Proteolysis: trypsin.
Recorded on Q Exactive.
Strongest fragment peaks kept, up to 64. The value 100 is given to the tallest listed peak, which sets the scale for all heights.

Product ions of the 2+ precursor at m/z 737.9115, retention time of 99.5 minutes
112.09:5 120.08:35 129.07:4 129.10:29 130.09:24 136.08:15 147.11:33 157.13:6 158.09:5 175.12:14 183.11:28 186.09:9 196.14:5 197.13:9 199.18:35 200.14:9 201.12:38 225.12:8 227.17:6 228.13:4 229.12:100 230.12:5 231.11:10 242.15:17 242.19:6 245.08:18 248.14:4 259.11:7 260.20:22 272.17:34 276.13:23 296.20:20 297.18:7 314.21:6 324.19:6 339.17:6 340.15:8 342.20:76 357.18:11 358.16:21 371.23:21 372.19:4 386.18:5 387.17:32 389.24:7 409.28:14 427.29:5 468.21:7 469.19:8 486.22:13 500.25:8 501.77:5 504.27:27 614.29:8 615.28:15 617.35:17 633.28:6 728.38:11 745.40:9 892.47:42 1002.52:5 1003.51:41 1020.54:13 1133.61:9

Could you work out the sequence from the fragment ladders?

Precursor at m/z 737.9115 and 2+, hence neutral mass 1473.808 Da.

The y ions, taken from the C-terminus, build up from water plus a proton (19.018):
y1 147.11: +128.09 = K
y2 260.20: +113.09 = L/I
y3 389.24: +129.04 = E
y4 504.27: +115.03 = D
y5 617.35: +113.08 = L/I
y6 745.40: +128.05 = Q
y7 892.47: +147.07 = F
y8 1020.54: +128.07 = Q
y9 1133.61: +113.07 = L/I
Last y -> MH+ (whole peptide): 341.21 = a gap, left open

Take a proton (1.007) as the start and read the b series from the N-terminus:
b2 229.12: +228.11 = possibly D + L/I, or E + V, or M + P (order not shown)
b3 342.20: +113.08 = L/I

Combined: (228.11 Da)LLQFQLDELK. These steps give only the mass of each gap. Any L could be I.

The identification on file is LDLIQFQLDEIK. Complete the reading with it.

LD accounts for the 228.11 gap (calc. 228.111).
Calculated mass 1473.808 Da; observed 1473.808 Da.

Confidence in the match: very strong
Explained peaks: 120.08 imm. F, 129.10 y1-H2O, 130.09 y1-NH3, 147.11 y1, 199.18 LI-CO internal, 201.12 a2, 227.17 LI internal, 229.12 b2, 242.15 IQ internal, 242.19 y2-H2O, 245.08 DE internal, 248.14 QF-CO internal, 260.20 y2, 276.13 QF internal, 314.21 a3, 324.19 b3-H2O, 340.15 LDE-H2O internal, 342.20 b3, 357.18 QLD internal, 358.16 LDE internal, 371.23 y3-H2O, 389.24 y3, 486.22 QLDE internal, 501.77 y8-H2O^2+, 504.27 y4, 617.35 y5, 728.38 y6-NH3, 745.40 y6, 892.47 y7, 1002.52 y8-H2O, 1003.51 y8-NH3, 1020.54 y8, 1133.61 y9